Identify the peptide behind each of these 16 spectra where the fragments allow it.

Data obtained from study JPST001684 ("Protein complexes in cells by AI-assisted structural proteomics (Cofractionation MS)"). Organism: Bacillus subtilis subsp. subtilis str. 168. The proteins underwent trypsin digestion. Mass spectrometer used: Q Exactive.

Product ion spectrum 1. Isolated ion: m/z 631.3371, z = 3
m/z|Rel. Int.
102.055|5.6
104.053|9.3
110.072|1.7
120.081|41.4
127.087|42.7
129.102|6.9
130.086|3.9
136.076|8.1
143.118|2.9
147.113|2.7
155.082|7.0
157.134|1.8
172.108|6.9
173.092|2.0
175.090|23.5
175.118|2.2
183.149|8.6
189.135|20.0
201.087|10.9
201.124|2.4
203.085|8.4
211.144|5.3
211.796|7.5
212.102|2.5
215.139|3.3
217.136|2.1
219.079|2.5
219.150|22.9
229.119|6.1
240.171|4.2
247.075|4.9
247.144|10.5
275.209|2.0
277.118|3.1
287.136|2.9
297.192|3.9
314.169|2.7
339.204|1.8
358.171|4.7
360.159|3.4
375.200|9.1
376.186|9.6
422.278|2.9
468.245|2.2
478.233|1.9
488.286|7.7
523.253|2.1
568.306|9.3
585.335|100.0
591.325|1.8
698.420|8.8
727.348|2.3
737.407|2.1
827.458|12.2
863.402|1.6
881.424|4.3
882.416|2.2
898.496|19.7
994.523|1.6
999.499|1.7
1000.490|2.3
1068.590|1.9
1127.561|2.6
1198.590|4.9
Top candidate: FVEFFGPGIAELPLADR[+14.0157]
Assignment confidence: likely
Next best: FVEFFGPGIAELPLAD[+14.0157]R [unlikely]
The doubt is over which residue is modified.
Organism: Bacillus subtilis; Measured neutral mass: 1890.989 Da
Peak labels, taking the likeliest candidate:
* 189.135 = y(1)+
* 375.200 = y(3)+
* 488.286 = y(4)+
* 585.335 = y(5)+
* 698.420 = y(6)+
* 827.458 = y(7)+
* 898.496 = y(8)+
* 1068.590 = y(10)+
* 247.144 = b(2)+
* 376.186 = b(3)+
* 523.253 = b(4)+
* 727.348 = b(6)+
* 881.424 = b(8)+
* 172.108 = y(1)-NH3+
* 287.136 = y(2)-NH3+
* 568.306 = y(5)-NH3+
* 358.171 = b(3)-H2O+
* 863.402 = b(8)-H2O+
* 219.150 = a(2)+
* 127.087 = GP-CO internal
* 155.082 = GP internal
* 173.092 = AE-CO internal
* 183.149 = LP-CO internal
* 201.087 = AE internal
* 201.124 = VE-CO internal
* 211.144 = LP internal
* 212.102 = GPG internal
* 229.119 = VE internal
* 277.118 = EF internal
* 314.169 = IAE internal
* 339.204 = PGIA internal
* 468.245 = PGIAE internal
* 102.055 = imm. E
* 120.081 = imm. F

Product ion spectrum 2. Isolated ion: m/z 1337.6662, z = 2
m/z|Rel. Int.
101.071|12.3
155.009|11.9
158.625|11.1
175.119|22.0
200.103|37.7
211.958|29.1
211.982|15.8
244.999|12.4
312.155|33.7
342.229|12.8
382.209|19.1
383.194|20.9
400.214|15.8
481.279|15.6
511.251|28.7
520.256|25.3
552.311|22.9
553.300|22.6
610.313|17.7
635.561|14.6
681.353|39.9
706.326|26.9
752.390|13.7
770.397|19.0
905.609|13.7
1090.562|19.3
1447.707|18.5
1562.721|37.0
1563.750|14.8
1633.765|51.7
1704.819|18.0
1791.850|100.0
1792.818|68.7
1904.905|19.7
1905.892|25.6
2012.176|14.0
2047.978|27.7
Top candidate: ESIAQVAAISAADEEVGSLVAE[+14.0157]AME[+14.0157]R
Assignment confidence: unlikely
Measured neutral mass: 2673.318 Da
Peak labels:
* 175.119 = y(1)+
* 520.256 = y(4)+
* 1090.562 = y(10)+
* 1447.707 = y(13)+
* 1562.721 = y(14)+
* 1633.765 = y(15)+
* 1704.819 = y(16)+
* 1791.850 = y(17)+
* 1904.905 = y(18)+
* 770.397 = b(8)+
* 312.155 = b(3)-H2O+
* 383.194 = b(4)-H2O+
* 511.251 = b(5)-H2O+
* 610.313 = b(6)-H2O+
* 681.353 = b(7)-H2O+
* 752.390 = b(8)-H2O+
* 200.103 = AQ internal
* 101.071 = imm. Q
* 1905.892 = y(18)+ isotope

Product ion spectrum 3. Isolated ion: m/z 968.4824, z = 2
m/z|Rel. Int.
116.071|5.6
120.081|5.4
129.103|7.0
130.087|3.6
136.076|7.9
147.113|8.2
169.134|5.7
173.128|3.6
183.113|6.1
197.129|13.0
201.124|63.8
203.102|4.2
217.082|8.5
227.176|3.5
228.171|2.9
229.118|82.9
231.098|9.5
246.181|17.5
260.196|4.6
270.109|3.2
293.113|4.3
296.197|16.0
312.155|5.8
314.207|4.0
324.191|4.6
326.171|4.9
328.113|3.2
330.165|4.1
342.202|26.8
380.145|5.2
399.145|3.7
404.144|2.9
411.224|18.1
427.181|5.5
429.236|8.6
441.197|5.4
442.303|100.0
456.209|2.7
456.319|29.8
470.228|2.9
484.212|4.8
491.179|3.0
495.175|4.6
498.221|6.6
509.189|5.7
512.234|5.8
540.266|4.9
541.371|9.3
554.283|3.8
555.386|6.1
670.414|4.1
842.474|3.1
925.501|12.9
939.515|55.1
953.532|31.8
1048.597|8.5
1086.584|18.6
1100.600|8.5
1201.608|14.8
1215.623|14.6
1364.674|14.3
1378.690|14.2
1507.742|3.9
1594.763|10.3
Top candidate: none found
Measured neutral mass: 1934.950 Da

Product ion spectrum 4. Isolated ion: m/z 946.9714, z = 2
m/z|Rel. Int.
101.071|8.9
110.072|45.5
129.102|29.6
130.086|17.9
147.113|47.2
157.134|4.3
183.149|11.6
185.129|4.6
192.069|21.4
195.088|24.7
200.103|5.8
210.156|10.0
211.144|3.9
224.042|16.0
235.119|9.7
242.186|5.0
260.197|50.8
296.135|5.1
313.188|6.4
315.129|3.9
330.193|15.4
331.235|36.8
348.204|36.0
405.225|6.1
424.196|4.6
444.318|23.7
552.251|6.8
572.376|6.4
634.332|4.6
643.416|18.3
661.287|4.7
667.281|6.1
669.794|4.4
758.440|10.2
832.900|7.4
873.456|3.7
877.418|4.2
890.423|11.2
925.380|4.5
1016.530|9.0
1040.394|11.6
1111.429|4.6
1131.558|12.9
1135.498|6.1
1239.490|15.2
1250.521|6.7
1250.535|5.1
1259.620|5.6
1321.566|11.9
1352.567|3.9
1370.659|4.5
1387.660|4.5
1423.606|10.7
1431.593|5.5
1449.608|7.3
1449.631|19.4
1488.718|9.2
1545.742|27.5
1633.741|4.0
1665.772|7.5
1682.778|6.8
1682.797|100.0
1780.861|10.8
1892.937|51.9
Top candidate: LPHGTQQDE[+14.0157]DDAQLALK
Assignment confidence: possible
Next best: LPHGTQQDED[+14.0157]DAQLALK [unlikely]
The doubt is over which residue is modified.
Organism: Bacillus subtilis; Measured neutral mass: 1891.928 Da
Peak labels, taking the likeliest candidate:
* 147.113 = y(1)+
* 260.197 = y(2)+
* 331.235 = y(3)+
* 444.318 = y(4)+
* 572.376 = y(5)+
* 643.416 = y(6)+
* 758.440 = y(7)+
* 1016.530 = y(9)+
* 1131.558 = y(10)+
* 1259.620 = y(11)+
* 1387.660 = y(12)+
* 1488.718 = y(13)+
* 1545.742 = y(14)+
* 1682.797 = y(15)+
* 890.423 = y(16)++
* 211.144 = b(2)+
* 348.204 = b(3)+
* 405.225 = b(4)+
* 634.332 = b(6)+
* 877.418 = b(8)+
* 1135.498 = b(10)+
* 1250.535 = b(11)+
* 1321.566 = b(12)+
* 661.287 = b(12)++
* 1449.631 = b(13)+
* 1633.741 = b(15)+
* 129.102 = y(1)-H2O+
* 130.086 = y(1)-NH3+
* 242.186 = y(2)-H2O+
* 1370.659 = y(12)-NH3+
* 1665.772 = y(15)-NH3+
* 832.900 = y(15)-H2O++
* 330.193 = b(3)-H2O+
* 183.149 = a(2)+
* 1892.937 = precursor+
* 157.134 = LA-CO internal
* 185.129 = LA internal
* 195.088 = HG internal
* 200.103 = AQ internal
* 235.119 = PH internal
* 296.135 = HGT internal
* 313.188 = AQL internal
* 315.129 = DAQ internal
* 424.196 = HGTQ internal
* 101.071 = imm. Q
* 110.072 = imm. H

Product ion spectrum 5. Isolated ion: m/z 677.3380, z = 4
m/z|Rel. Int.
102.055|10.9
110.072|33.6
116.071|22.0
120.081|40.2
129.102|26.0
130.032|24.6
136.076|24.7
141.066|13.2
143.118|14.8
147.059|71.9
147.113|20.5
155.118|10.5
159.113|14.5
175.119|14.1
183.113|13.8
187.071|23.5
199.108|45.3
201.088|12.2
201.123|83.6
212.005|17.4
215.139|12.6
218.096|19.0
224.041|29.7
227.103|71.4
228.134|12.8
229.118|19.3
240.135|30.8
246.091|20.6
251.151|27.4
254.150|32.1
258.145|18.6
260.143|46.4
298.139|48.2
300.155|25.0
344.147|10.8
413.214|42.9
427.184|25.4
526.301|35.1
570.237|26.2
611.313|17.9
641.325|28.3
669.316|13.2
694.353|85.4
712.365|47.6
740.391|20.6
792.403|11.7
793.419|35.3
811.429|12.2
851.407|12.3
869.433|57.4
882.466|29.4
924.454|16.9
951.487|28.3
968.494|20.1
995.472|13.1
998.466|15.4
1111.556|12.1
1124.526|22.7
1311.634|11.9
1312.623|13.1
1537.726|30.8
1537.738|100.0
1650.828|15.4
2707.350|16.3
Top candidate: IHTSTATVAC[+71.0371]LPEAEE[+14.0157]VEVDIHEK
Assignment confidence: unlikely
Measured neutral mass: 2705.323 Da
Peak labels:
* 147.113 = y(1)+
* 413.214 = y(3)+
* 526.301 = y(4)+
* 641.325 = y(5)+
* 740.391 = y(6)+
* 869.433 = y(7)+
* 968.494 = y(8)+
* 1111.556 = y(9)+
* 1311.634 = y(11)+
* 1537.738 = y(13)+
* 1650.828 = y(14)+
* 251.151 = b(2)+
* 611.313 = b(6)+
* 712.365 = b(7)+
* 811.429 = b(8)+
* 882.466 = b(9)+
* 129.102 = y(1)-H2O+
* 258.145 = y(2)-H2O+
* 951.487 = y(8)-NH3+
* 694.353 = b(7)-H2O+
* 793.419 = b(8)-H2O+
* 298.139 = PEA internal
* 344.147 = AEE[+14.0157] internal
* 427.184 = PEAE internal
* 570.237 = PEAEE[+14.0157] internal
* 102.055 = imm. E
* 110.072 = imm. H

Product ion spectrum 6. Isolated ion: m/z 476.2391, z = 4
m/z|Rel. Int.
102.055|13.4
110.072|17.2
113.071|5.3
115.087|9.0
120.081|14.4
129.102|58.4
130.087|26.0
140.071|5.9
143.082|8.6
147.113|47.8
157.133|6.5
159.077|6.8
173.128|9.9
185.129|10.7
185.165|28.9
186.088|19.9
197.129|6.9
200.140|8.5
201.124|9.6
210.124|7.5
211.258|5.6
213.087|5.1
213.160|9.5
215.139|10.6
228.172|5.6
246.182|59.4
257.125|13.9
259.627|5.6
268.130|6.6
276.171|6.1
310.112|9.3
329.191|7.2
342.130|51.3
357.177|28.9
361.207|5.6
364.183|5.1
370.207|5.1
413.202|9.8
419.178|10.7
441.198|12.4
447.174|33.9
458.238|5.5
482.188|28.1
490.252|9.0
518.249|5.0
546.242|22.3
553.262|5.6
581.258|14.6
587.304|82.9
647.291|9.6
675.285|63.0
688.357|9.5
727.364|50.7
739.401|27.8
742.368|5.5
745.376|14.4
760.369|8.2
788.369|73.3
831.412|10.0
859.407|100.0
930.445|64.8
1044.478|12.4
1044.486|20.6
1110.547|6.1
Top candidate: not identified
Measured neutral mass: 1900.927 Da

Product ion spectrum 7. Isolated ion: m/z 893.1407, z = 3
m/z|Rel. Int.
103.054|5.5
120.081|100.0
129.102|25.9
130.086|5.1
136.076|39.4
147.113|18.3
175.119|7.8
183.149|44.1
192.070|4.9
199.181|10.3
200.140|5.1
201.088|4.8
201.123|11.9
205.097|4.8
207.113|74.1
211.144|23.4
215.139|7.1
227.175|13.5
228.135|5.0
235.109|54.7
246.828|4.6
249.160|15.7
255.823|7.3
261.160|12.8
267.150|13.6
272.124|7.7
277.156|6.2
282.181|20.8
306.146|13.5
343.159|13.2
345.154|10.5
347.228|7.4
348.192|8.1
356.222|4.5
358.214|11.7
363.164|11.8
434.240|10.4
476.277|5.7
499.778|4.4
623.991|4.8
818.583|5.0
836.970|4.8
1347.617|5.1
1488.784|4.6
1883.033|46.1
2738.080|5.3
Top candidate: unidentified
Measured neutral mass: 2676.400 Da

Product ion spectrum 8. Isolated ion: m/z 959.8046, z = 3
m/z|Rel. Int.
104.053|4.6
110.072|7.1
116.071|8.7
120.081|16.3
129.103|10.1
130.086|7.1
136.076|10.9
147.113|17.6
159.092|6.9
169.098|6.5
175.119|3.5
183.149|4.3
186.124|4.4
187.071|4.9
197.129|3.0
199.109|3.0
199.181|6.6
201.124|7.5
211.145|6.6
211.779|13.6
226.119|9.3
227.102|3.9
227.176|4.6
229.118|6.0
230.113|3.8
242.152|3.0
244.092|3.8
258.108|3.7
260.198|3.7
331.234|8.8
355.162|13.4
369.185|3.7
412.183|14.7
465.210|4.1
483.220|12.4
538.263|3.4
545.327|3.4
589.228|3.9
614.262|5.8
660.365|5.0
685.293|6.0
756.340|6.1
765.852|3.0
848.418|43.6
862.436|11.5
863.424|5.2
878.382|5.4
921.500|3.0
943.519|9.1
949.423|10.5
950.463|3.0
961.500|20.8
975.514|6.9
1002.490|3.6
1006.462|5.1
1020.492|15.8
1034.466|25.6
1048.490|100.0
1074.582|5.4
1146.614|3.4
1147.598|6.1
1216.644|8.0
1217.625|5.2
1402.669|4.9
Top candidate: RGEFMNE[+14.0157]AVPAGEGAMAAILGMDAE[+14.0157]ALK
Assignment confidence: unlikely
Next best: RGE[+14.0157]FMNEAVPAGEGAMAAILGMDAE[+14.0157]ALK [unlikely]; R[+14.0157]GEFMNEAVPAGEGAMAAILGMDAE[+14.0157]ALK [unlikely]
The doubt is over which residue is modified.
Organism: Bacillus subtilis; Measured neutral mass: 2876.392 Da
Peak labels, taking the likeliest candidate:
* 147.113 = y(1)+
* 260.198 = y(2)+
* 331.234 = y(3)+
* 545.327 = y(5)+
* 660.365 = y(6)+
* 848.418 = y(8)+
* 961.500 = y(9)+
* 1074.582 = y(10)+
* 1216.644 = y(12)+
* 878.382 = b(7)+
* 949.423 = b(8)+
* 1048.490 = b(9)+
* 765.852 = b(15)++
* 129.103 = y(1)-H2O+
* 130.086 = y(1)-NH3+
* 1020.492 = a(9)+
* 169.098 = PA internal
* 187.071 = GE internal
* 197.129 = VP internal
* 199.181 = IL-CO internal
* 226.119 = PAG internal
* 227.176 = IL internal
* 230.113 = NE[+14.0157]-CO internal
* 244.092 = GEG internal
* 258.108 = NE[+14.0157] internal
* 355.162 = PAGE internal
* 412.183 = PAGEG internal
* 483.220 = PAGEGA internal
* 104.053 = imm. M
* 120.081 = imm. F

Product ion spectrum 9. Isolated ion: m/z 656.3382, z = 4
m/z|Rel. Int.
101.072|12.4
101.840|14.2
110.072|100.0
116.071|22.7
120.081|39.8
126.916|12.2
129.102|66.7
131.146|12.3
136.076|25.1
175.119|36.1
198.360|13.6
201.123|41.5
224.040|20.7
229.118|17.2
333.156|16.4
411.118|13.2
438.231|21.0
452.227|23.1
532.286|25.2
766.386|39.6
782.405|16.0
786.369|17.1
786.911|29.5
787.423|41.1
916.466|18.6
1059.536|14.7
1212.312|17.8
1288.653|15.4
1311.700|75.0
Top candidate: LRFDFSHFGQVTKE[+14.0157]ELEQIER
Assignment confidence: unlikely
Measured neutral mass: 2621.324 Da
Peak labels:
* 175.119 = y(1)+
* 787.423 = y(6)+
* 916.466 = y(7)+
* 1059.536 = y(8)+
* 1288.653 = y(10)+
* 786.911 = y(13)++
* 532.286 = b(4)+
* 766.386 = b(6)+
* 452.227 = b(7)++
* 782.405 = b(13)++
* 201.123 = VT internal
* 333.156 = FGQ internal
* 101.072 = imm. Q
* 110.072 = imm. H
* 120.081 = imm. F

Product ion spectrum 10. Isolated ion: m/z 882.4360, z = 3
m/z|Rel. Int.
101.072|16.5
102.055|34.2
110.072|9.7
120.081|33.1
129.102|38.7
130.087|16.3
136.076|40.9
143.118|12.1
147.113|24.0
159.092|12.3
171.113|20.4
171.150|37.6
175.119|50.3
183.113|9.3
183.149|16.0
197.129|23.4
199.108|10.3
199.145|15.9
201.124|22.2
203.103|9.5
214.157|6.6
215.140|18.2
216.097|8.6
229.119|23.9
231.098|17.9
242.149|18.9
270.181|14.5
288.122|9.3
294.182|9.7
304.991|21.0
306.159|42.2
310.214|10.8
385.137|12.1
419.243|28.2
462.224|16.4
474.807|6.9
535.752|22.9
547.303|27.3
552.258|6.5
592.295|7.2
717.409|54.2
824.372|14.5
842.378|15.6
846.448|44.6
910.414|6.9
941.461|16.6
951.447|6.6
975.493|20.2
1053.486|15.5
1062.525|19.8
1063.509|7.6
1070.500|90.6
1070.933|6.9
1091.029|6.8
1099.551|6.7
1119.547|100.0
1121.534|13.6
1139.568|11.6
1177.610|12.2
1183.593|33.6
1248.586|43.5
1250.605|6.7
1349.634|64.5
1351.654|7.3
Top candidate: TPINE[+14.0157]DGTVEIITEGSEEGLQIMR
Assignment confidence: likely
Next best: TPINED[+14.0157]GTVEIITEGSEEGLQIMR [unlikely]
The doubt is over which residue is modified.
Organism: Bacillus subtilis; Measured neutral mass: 2644.286 Da
Peak labels, taking the likeliest candidate:
* 175.119 = y(1)+
* 306.159 = y(2)+
* 419.243 = y(3)+
* 547.303 = y(4)+
* 717.409 = y(6)+
* 846.448 = y(7)+
* 975.493 = y(8)+
* 1062.525 = y(9)+
* 1119.547 = y(10)+
* 1248.586 = y(11)+
* 1349.634 = y(12)+
* 199.108 = b(2)+
* 842.378 = b(8)+
* 941.461 = b(9)+
* 1070.500 = b(10)+
* 1183.593 = b(11)+
* 294.182 = b(3)-H2O+
* 552.258 = b(5)-NH3+
* 824.372 = b(8)-H2O+
* 1053.486 = b(10)-NH3+
* 171.113 = a(2)+
* 183.113 = TV-H2O internal
* 197.129 = IT-H2O internal
* 201.124 = TV internal
* 203.103 = TE-CO internal
* 214.157 = LQ-CO internal
* 215.140 = IT internal
* 229.119 = VE internal
* 231.098 = TE internal
* 242.149 = LQ internal
* 101.072 = imm. Q
* 102.055 = imm. E

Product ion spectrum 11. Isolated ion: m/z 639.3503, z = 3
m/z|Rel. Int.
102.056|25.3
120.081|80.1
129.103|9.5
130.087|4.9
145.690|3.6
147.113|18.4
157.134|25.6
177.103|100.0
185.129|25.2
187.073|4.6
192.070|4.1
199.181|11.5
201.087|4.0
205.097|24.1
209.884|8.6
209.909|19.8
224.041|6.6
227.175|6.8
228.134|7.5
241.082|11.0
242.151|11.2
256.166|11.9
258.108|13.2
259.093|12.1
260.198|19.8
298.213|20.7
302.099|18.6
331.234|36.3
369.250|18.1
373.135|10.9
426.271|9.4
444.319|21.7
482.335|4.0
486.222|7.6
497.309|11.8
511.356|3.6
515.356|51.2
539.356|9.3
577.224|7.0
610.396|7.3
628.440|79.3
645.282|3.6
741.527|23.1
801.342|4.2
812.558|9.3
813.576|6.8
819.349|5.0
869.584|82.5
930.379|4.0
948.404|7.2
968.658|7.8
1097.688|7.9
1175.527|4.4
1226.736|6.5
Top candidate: unknown
Measured neutral mass: 1915.029 Da

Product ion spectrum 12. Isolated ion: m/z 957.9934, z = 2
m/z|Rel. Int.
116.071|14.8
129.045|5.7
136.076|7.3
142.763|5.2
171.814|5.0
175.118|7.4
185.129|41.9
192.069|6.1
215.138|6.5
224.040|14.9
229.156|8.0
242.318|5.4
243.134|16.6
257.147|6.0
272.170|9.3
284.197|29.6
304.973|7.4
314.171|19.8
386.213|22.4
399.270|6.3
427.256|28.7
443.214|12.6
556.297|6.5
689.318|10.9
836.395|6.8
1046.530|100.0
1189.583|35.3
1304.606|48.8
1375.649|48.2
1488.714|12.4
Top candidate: IAVE[+14.0157]LADE[+14.0157]PIFTSDNPR
Assignment confidence: probable
Calculated mass: 1913.9735 Da; Intensity explained: 85%; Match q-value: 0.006; Organism: Bacillus subtilis; Measured neutral mass: 1913.972 Da
Peak labels:
* 175.118 = y(1)+
* 272.170 = y(2)+
* 386.213 = y(3)+
* 689.318 = y(6)+
* 836.395 = y(7)+
* 1046.530 = y(9)+
* 1189.583 = y(10)+
* 1304.606 = y(11)+
* 1375.649 = y(12)+
* 1488.714 = y(13)+
* 185.129 = b(2)+
* 284.197 = b(3)+
* 427.256 = b(4)+
* 215.138 = VE[+14.0157]-CO internal
* 229.156 = E[+14.0157]L-CO internal
* 243.134 = VE[+14.0157] internal
* 257.147 = E[+14.0157]L internal
* 314.171 = AVE[+14.0157] internal
* 443.214 = E[+14.0157]LAD internal

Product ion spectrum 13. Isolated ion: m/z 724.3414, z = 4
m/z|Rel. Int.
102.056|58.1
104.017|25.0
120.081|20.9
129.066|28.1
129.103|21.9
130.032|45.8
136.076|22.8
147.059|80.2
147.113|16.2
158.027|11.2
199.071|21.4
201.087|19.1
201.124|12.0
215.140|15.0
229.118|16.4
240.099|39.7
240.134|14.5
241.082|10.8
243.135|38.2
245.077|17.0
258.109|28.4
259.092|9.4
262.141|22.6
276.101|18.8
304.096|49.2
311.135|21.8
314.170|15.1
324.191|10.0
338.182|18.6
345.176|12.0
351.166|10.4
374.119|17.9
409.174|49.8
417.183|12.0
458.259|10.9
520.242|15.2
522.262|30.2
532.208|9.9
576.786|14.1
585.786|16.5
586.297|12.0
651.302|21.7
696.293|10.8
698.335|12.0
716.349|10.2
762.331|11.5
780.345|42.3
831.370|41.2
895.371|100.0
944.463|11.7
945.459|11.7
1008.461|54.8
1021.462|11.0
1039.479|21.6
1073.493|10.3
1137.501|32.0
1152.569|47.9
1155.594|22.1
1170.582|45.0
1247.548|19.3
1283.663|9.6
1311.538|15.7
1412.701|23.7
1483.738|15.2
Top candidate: EQAEELRNSLIEAVC[+71.0371]ELDEELM[+15.9949]DK isolated at M+1
Assignment confidence: probable
Organism: Bacillus subtilis; Measured neutral mass: 2893.336 Da (M+1 peak)
Peak labels:
* 147.113 = y(1)+
* 262.141 = y(2)+
* 409.174 = y(3)+
* 522.262 = y(4)+
* 651.302 = y(5)+
* 780.345 = y(6)+
* 895.371 = y(7)+
* 1008.461 = y(8)+
* 1137.501 = y(9)+
* 1311.538 = y(10)+
* 258.109 = b(2)+
* 1170.582 = b(10)+
* 585.786 = b(10)++
* 1283.663 = b(11)+
* 1412.701 = b(12)+
* 1483.738 = b(13)+
* 129.103 = y(1)-H2O+
* 345.176 = y(3)-CH4SO+
* 458.259 = y(4)-CH4SO+
* 716.349 = y(6)-CH4SO+
* 762.331 = y(6)-H2O+
* 831.370 = y(7)-CH4SO+
* 944.463 = y(8)-CH4SO+
* 1073.493 = y(9)-CH4SO+
* 1247.548 = y(10)-CH4SO+
* 240.099 = b(2)-H2O+
* 241.082 = b(2)-NH3+
* 311.135 = b(3)-H2O+
* 1039.479 = b(9)-H2O+
* 520.242 = b(9)-H2O++
* 1152.569 = b(10)-H2O+
* 576.786 = b(10)-H2O++
* 698.335 = b(12)-NH3++
* 102.056 = a(1)+
* 201.087 = AE internal
* 201.124 = SL internal
* 215.140 = EL-CO internal
* 229.118 = LD internal
* 243.135 = EL internal
* 245.077 = DE internal
* 259.092 = EE internal
* 276.101 = C[+71.0371]E-CO internal
* 304.096 = C[+71.0371]E internal
* 314.170 = IEA internal
* 374.119 = DEE internal
* 417.183 = C[+71.0371]EL internal
* 532.208 = C[+71.0371]ELD internal
* 945.459 = y(8)-CH4SO+ isotope

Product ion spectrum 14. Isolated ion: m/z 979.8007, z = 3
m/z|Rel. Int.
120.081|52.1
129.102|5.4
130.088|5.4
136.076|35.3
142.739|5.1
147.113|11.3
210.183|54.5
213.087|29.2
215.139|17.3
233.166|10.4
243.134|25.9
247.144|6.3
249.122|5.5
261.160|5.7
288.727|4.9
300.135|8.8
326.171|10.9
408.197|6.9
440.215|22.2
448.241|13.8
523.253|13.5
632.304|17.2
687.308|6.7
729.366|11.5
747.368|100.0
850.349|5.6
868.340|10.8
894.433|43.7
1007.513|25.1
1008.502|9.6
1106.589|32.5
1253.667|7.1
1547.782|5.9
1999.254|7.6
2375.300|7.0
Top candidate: IEESDMYLYPDLNTFVIFPW[+15.9949]TAEK
Assignment confidence: unlikely
Measured neutral mass: 2936.380 Da
Peak labels:
* 147.113 = y(1)+
* 448.241 = y(4)+
* 747.368 = y(6)+
* 894.433 = y(7)+
* 1007.513 = y(8)+
* 1106.589 = y(9)+
* 1253.667 = y(10)+
* 243.134 = b(2)+
* 868.340 = b(7)+
* 129.102 = y(1)-H2O+
* 130.088 = y(1)-NH3+
* 632.304 = y(5)-H2O+
* 215.139 = a(2)+
* 213.087 = PD internal
* 233.166 = IF-CO internal
* 247.144 = FV internal
* 249.122 = TF internal
* 261.160 = IF internal
* 300.135 = PW[+15.9949] internal
* 326.171 = PDL internal
* 408.197 = MYL internal
* 440.215 = YLY internal
* 120.081 = imm. F
* 136.076 = imm. Y

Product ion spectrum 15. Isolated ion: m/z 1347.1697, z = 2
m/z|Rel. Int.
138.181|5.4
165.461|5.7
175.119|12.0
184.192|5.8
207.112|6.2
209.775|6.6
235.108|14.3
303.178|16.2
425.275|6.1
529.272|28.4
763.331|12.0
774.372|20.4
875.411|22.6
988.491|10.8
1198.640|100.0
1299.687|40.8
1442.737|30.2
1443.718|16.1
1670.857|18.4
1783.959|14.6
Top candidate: SFLDENGFLDIE[+14.0157]TPILTGSTPEGAR
Assignment confidence: probable
Calculated mass: 2692.3232 Da; Intensity explained: 90%; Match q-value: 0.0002; Organism: Bacillus subtilis; Measured neutral mass: 2692.325 Da
Peak labels:
* 175.119 = y(1)+
* 303.178 = y(3)+
* 529.272 = y(5)+
* 774.372 = y(8)+
* 875.411 = y(9)+
* 988.491 = y(10)+
* 1198.640 = y(12)+
* 1299.687 = y(13)+
* 1442.737 = y(14)+
* 1670.857 = y(16)+
* 1783.959 = y(17)+
* 235.108 = b(2)+
* 763.331 = b(7)+
* 207.112 = a(2)+
* 425.275 = TPIL internal

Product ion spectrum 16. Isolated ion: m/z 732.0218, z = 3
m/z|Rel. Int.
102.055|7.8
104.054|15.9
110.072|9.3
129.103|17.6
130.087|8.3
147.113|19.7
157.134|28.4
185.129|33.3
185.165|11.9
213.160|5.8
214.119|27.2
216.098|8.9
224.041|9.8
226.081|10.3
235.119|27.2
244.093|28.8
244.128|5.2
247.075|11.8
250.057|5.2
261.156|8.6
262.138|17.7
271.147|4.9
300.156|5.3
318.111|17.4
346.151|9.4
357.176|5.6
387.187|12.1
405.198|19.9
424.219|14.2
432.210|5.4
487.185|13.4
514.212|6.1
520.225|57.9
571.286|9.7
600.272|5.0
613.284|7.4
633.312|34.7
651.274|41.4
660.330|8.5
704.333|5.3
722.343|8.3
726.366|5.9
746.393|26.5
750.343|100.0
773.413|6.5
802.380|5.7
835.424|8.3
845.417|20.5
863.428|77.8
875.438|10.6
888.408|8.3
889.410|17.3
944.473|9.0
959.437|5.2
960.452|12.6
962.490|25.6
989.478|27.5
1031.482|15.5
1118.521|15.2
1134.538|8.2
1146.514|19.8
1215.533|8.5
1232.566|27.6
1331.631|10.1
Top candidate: HPETGEVLVNENELIDE[+14.0157]DK
Assignment confidence: probable
Calculated mass: 2193.0437 Da; Intensity explained: 70%; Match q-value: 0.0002; Organism: Bacillus subtilis; Measured neutral mass: 2193.044 Da
Peak labels:
* 147.113 = y(1)+
* 262.138 = y(2)+
* 405.198 = y(3)+
* 520.225 = y(4)+
* 633.312 = y(5)+
* 746.393 = y(6)+
* 875.438 = y(7)+
* 989.478 = y(8)+
* 1118.521 = y(9)+
* 1232.566 = y(10)+
* 1331.631 = y(11)+
* 235.119 = b(2)+
* 651.274 = b(6)+
* 750.343 = b(7)+
* 863.428 = b(8)+
* 962.490 = b(9)+
* 129.103 = y(1)-H2O+
* 130.087 = y(1)-NH3+
* 244.128 = y(2)-H2O+
* 387.187 = y(3)-H2O+
* 1215.533 = y(10)-NH3+
* 346.151 = b(3)-H2O+
* 845.417 = b(8)-H2O+
* 722.343 = a(7)+
* 185.165 = VL-CO internal
* 213.160 = VL internal
* 214.119 = VN internal
* 216.098 = NE-CO internal
* 226.081 = NE-H2O internal
* 244.093 = NE internal
* 357.176 = NEL internal
* 514.212 = PETGE internal
* 613.284 = PETGEV internal
* 102.055 = imm. E
* 110.072 = imm. H